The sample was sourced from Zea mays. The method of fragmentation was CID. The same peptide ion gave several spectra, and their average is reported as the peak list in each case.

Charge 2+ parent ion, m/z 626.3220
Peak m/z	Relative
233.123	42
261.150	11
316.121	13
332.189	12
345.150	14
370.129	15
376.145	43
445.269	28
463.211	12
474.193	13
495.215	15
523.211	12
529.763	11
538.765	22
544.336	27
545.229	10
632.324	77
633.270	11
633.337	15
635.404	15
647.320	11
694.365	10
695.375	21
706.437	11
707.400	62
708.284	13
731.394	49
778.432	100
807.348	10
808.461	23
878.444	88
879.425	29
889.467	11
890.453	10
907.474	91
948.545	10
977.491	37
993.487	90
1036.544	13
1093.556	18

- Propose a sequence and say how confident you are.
  SAWEAYVLANK (confident)

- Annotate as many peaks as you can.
  261.150 [y2]; 316.121 [internal-WE]; 332.189 [y3]; 345.150 [b3]; 445.269 [y4]; 463.211 [internal-EAYV]; 474.193 [b4]; 538.765 [y9-NH3(2+)]; 544.336 [y5]; 545.229 [b5]; 707.400 [y6]; 708.284 [b6]; 778.432 [y7]; 807.348 [b7]; 889.467 [y8-H2O]; 890.453 [y8-NH3]; 907.474 [y8]; 1093.556 [y9]